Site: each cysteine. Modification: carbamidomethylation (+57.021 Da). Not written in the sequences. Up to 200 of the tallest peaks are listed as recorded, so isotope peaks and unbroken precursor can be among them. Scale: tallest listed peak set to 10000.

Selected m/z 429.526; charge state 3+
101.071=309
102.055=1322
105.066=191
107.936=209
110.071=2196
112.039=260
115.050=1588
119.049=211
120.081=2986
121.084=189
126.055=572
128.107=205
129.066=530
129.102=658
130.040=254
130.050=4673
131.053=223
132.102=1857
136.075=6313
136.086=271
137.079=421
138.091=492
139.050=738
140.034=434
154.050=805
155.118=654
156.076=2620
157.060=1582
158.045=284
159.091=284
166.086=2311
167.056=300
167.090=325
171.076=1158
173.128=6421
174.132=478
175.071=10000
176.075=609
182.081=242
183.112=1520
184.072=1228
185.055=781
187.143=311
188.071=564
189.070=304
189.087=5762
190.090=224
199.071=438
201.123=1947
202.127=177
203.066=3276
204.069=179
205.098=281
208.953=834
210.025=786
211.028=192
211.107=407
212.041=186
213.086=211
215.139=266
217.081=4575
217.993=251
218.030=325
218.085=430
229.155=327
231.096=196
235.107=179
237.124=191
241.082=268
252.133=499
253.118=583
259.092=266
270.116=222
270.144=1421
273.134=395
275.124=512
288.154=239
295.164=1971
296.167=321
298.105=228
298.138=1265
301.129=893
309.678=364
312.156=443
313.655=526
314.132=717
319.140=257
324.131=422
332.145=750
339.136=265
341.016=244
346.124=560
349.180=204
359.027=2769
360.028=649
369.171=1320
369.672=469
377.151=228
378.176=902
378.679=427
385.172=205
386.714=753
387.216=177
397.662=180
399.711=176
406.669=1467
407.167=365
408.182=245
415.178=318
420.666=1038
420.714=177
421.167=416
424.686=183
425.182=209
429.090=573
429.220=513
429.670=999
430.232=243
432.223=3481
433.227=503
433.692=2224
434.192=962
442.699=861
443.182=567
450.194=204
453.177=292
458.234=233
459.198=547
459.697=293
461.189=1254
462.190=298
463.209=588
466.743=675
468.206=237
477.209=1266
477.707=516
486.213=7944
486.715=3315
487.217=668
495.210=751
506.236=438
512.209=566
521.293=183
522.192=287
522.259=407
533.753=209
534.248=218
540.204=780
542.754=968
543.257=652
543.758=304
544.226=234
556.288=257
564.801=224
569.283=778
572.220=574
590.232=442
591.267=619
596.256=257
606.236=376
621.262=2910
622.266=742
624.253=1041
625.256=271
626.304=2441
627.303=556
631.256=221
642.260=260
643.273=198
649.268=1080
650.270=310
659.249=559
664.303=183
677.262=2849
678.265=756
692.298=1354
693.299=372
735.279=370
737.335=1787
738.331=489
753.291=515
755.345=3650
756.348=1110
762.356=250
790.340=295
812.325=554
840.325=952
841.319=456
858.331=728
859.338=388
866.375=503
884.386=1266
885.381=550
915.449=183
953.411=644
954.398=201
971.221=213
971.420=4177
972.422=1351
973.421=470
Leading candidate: DSISEEGHHYL
ID confidence: 99%
Modifications: none
Chemical formula: C55H79N15O21
From protein: Calcium/calmodulin-dependent protein kinase type II subunit alpha (CAMK2A, Q9UQM7)
Residues: 77-87
Neutral mass: 1285.556 Da
Peptide ends: one end was not made by the enzyme
Order not fixed by the main ion series: D1-S2
Peak identities: 175.071 a2 | 486.213 y8++ | 173.128 internal SI-CO | 136.075 imm(Y) | 189.087 internal SE-CO | 217.081 internal SE | 971.420 y8 | 755.345 y6 | 432.223 y3 | 486.715 y8++ iso1 | 203.066 b2 | 626.304 y5 | 433.692 y7-H2O++ | 110.071 imm(H) | 295.164 y2 | 201.123 internal SI | 132.102 y1 | 737.335 y6-H2O | 183.112 internal SI-H2O | 972.422 y8 iso1 | 102.055 imm(E) | 369.171 y6-H2O++ | 477.209 y8-H2O++ | 884.386 y7 | 298.138 b3-H2O | 461.189 internal EGHH | 756.348 y6 iso1 | 542.754 y9++ | 434.192 y7-H2O++ iso1 | 378.176 y6++ | 301.129 internal HY | 442.699 y7++ | 185.055 b2-H2O | 569.283 y4 | 495.210 internal GHHY | 332.145 internal GHH | 487.217 y8++ iso2 | 543.257 y9++ iso1 | 953.411 y8-H2O | 176.075 a2 iso1 | 346.124 internal SEE | 627.303 y5 iso1 | 313.655 y5++ | 477.707 y8-H2O++ iso1 | 275.124 internal HH | 866.375 y7-H2O | 433.227 y3 iso1 | 174.132 internal SI-CO iso1 | 973.421 y8 iso2 | 369.672 y6-H2O++ iso1 | 199.071 internal SE-H2O | 218.085 internal SE iso1 | 378.679 y6++ iso1 | 324.131 internal EGH | 137.079 imm(Y) iso1 | 273.134 internal HY-CO | 296.167 y2 iso1 | 543.758 y9++ iso2 | 462.190 internal EGHH iso1 | 241.082 internal EE-H2O | 259.092 internal EE | 288.154 a3 | 190.090 internal SE-CO iso1 | 533.753 y9-H2O++ | 385.172 b4-H2O | 231.096 internal EE-CO | 204.069 b2 iso1 | 202.127 internal SI iso1

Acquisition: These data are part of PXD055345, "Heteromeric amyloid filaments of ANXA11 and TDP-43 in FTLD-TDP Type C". Material from Homo sapiens was analysed. Experimental condition: material: prefrontal cortex, sarkosyl-insoluble filament extract; clinical group: FTLD-TDP type C; extract: sarkosyl-insoluble, chymotrypsin digest; fraction: 1. enzyme=chymotrypsin. Recorded with HCD fragmentation (instrument: Q Exactive Plus).